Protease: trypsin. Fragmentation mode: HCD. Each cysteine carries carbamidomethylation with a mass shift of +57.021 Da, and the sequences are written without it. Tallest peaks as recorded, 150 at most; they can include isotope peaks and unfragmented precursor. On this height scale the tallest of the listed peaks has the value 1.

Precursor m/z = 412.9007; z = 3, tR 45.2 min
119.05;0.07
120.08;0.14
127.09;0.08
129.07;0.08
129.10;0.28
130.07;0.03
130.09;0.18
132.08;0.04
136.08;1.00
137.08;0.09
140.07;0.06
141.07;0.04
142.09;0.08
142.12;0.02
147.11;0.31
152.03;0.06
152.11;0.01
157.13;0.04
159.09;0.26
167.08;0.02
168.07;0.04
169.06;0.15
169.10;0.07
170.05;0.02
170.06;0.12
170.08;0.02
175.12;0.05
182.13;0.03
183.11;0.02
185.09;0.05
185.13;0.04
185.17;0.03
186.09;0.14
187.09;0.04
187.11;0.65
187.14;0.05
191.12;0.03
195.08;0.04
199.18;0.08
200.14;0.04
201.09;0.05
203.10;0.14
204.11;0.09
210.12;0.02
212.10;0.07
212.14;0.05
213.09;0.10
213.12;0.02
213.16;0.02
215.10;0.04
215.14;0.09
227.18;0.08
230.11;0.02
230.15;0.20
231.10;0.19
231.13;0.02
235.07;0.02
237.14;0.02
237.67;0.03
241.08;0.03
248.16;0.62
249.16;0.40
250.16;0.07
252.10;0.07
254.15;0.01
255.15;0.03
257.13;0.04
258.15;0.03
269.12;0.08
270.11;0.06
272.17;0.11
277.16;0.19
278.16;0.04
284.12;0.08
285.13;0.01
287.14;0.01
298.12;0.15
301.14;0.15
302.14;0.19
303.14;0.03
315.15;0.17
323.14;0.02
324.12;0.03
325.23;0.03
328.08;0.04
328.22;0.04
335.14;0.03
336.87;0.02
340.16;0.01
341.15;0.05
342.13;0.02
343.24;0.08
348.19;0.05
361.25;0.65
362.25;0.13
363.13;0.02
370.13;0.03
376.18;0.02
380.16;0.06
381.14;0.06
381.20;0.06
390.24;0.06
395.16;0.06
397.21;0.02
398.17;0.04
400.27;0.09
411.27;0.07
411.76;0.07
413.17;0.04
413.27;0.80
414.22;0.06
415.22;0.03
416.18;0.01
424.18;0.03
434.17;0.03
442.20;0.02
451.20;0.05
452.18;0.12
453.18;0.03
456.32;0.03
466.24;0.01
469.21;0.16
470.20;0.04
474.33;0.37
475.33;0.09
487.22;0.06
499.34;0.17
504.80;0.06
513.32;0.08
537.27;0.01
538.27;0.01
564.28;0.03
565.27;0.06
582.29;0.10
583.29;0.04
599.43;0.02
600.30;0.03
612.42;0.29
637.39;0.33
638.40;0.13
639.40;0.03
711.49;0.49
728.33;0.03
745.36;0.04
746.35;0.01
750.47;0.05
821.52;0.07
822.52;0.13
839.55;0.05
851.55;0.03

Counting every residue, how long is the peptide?
A total of 11 residues.

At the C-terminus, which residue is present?
K = lysine.

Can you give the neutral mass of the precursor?
It comes to 1235.680 Da, via (m/z − 1.00728) × 3.

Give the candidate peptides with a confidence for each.
GQTEALYILTK (99%)

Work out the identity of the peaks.
129.10 y1-H2O, 130.09 y1-NH3, 136.08 imm(Y), 137.08 imm(Y) 13C, 147.11 y1, 169.06 b2-NH3, 186.09 b2, 187.09 b2 13C, 230.15 y2-H2O, 231.13 y2-NH3, 237.67 y4²⁺, 248.16 y2, 269.12 b3-H2O, 270.11 b3-NH3, 284.12 internal-TEA-H2O, 285.13 internal-TEA-H2O 13C, 287.14 b3, 302.14 internal-TEA, 303.14 internal-TEA 13C, 328.22 internal-ILT, 343.24 y3-H2O, 348.19 internal-ALY, 361.25 y3, 362.25 y3 13C, 390.24 internal-LYI, 398.17 b4-H2O, 415.22 internal-TEAL, 416.18 b4, 456.32 y4-H2O, 469.21 b5-H2O, 474.33 y4, 475.33 y4 13C, 487.22 b5, 582.29 b6-H2O, 600.30 b6, 637.39 y5, 638.40 y5 13C, 639.40 y5 13C2, 745.36 b7-H2O, 750.47 y6, 821.52 y7

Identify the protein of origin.
BBSome complex member BBS5 (BBS5, Q8N3I7), residues 90 to 100.